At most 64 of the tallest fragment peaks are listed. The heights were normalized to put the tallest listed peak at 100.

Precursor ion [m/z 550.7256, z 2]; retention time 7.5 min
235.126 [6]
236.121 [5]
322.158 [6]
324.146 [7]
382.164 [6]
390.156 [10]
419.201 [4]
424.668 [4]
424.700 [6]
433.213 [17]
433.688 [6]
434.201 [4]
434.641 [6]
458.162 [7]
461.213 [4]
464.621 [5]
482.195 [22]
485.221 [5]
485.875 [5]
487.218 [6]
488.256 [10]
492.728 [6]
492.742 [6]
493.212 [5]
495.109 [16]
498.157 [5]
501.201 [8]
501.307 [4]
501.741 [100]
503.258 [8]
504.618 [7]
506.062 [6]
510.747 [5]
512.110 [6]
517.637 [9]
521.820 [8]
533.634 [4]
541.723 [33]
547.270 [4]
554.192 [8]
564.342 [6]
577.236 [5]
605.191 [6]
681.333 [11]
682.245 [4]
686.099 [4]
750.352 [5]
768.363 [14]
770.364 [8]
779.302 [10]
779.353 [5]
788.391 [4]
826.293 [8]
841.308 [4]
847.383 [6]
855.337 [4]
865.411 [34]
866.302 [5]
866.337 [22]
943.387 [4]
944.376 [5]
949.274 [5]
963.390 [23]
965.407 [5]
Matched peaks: 501.741 = precursor-H3PO4++; 865.411 = y8-H3PO4+; 541.723 = precursor-H2O++; 963.390 = y8+; 482.195 = y8++; 866.337 = y7+; 433.213 = y8-H3PO4++; 768.363 = y7-H3PO4+; 681.333 = y6-H3PO4+; 779.302 = y6+; 390.156 = y6++; 554.192 = y4+; 605.191 = internal PQS[Phospho]PD; 419.201 = b4+; 424.668 = y7-H2O++; 682.245 = y5+
Suggested sequence: HPSPQS[Phospho]PDR
Conf.: very high, 99%
Chemical formula: C42H66N15O18P | Theoretical neutral mass: 1099.4448 Da | Precursor error: -7.4 ppm | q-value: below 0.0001 | Source protein: Synaptopodin (SYNPO, Q8N3V7) | Location: 230-238 | Species: Homo sapiens | Order taken from the database: S6-R9

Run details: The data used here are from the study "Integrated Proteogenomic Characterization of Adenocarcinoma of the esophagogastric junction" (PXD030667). organism=Homo sapiens. Peptides were generated by digestion with trypsin. Note that the instrument was autoflex.